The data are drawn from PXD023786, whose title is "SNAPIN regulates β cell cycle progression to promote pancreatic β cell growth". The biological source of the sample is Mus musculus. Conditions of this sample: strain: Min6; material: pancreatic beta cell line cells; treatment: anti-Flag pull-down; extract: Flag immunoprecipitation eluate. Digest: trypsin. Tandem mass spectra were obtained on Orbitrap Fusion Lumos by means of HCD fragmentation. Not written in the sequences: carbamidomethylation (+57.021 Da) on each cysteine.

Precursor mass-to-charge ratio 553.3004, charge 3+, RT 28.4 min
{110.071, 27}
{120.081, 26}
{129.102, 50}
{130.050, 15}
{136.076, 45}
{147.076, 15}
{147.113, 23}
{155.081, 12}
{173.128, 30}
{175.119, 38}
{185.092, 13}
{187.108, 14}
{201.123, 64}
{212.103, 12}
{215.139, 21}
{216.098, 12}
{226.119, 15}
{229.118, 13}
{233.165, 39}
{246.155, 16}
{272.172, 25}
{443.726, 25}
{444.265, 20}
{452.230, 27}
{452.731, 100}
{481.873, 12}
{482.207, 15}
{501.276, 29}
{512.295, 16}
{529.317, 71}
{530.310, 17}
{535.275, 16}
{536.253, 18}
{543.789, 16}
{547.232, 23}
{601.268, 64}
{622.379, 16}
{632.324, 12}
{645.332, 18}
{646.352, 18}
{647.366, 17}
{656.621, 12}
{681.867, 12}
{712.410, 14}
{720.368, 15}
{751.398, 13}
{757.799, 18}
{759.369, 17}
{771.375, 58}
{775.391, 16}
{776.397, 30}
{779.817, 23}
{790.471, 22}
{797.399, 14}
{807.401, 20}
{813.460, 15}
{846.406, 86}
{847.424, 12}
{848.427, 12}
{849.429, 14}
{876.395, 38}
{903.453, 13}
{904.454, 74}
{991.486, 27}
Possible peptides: {"RGGGGTDLGPPAPPRPR": "90%"}
Mods: none; Organism: Mus musculus; Measured neutral mass: 1656.879 Da; Order not shown by the fragments: G2-D7, L8-G9, P11-A12, P13-R15
Ion assignments:
175.119 y1
272.172 y2
444.265 y8++
529.317 y10++
601.268 b7
622.379 y5
751.398 y16++
771.375 b9
790.471 y7